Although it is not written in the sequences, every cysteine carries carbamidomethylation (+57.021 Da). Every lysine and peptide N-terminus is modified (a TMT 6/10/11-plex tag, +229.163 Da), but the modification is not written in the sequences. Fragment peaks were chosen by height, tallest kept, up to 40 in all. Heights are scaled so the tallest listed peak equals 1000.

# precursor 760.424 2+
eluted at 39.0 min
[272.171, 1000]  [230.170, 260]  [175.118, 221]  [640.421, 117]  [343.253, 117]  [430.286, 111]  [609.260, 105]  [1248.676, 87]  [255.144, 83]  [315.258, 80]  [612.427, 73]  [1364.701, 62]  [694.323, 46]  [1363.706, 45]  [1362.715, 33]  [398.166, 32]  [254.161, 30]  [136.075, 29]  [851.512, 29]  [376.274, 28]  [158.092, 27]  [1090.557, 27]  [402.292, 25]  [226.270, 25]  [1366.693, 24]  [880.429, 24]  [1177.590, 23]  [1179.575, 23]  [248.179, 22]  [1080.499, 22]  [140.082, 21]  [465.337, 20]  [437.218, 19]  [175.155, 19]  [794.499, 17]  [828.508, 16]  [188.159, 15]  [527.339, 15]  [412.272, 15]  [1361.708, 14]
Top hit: LSPLPGGPGAGDPR [99%]
Modifications: only the fixed ones; Elemental formula: C64[13C]4H111N18[15N]O20; Bond coverage: 8 of 13; Organism: Homo sapiens
Identified fragments: y2 at 272.171, whole tag at 230.170, y1 at 175.118, b4 at 640.421, b1 at 343.253, b2 at 430.286, b12 at 1248.676, y2-NH3 at 255.144, a1 at 315.258, a4 at 612.427, internal-PGAGD at 398.166, y2-H2O at 254.161, b7 at 851.512, y1-NH3 at 158.092, y12 at 1090.557, a2 at 402.292, y10 at 880.429, y13 at 1177.590, b6 at 794.499, b3 at 527.339, b2-H2O at 412.272

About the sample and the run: The sample was sourced from Homo sapiens. Sample conditions: strain: SaOS-2; material: osteosarcoma cells; tmt mix: MST4 overexpression and empty vector control, three replicates each. The digest was prepared with trypsin. Spectra were recorded on Orbitrap Fusion using HCD fragmentation.